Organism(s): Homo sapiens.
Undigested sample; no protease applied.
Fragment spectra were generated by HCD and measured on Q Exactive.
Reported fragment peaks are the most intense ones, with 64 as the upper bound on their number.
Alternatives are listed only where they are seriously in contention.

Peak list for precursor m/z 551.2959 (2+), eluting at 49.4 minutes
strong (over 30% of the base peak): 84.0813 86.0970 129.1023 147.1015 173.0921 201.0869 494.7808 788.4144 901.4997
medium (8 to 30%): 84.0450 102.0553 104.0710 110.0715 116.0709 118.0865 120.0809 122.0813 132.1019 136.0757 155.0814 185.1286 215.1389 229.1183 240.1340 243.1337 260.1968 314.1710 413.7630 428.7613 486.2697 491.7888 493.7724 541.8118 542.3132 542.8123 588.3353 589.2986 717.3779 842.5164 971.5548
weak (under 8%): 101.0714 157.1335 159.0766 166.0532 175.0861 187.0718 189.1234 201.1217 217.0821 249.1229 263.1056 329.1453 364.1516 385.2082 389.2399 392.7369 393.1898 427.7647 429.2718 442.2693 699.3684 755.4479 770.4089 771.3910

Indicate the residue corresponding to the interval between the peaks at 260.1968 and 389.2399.
A gap of 129.0431 fits glutamate (E), residue mass 129.0426.

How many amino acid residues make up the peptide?
It has 10 residues.

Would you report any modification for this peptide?
No reportable modification.

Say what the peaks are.
132.1019 y1 +L | 260.1968 y2 +K | 389.2399 y3 +E | 588.3353 y5 +AQ | 717.3779 y6 +E | 788.4144 y7 +A | 901.4997 y8 +L | 201.0869 b2 +AE | 314.1710 b3 +L | 385.2082 b4 +A | 699.3684 y6-H2O | 770.4089 y7-H2O | 771.3910 y7-NH3 | 173.0921 a2 | 157.1335 internal-LA-CO | 185.1286 internal-LA | 215.1389 internal-EL-CO | 243.1337 internal-EL | 329.1453 internal-EAQ | 84.0450 E-H2O immonium | 84.0813 K-NH3 immonium | 86.0970 L/I immonium | 101.0714 Q immonium | 102.0553 E immonium

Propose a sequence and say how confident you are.
AELAEAQEKL (almost certain, 99%)

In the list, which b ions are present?
b2, b3 and b4.

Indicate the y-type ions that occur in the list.
y1, y2, y3, y5, y6, y7 and y8.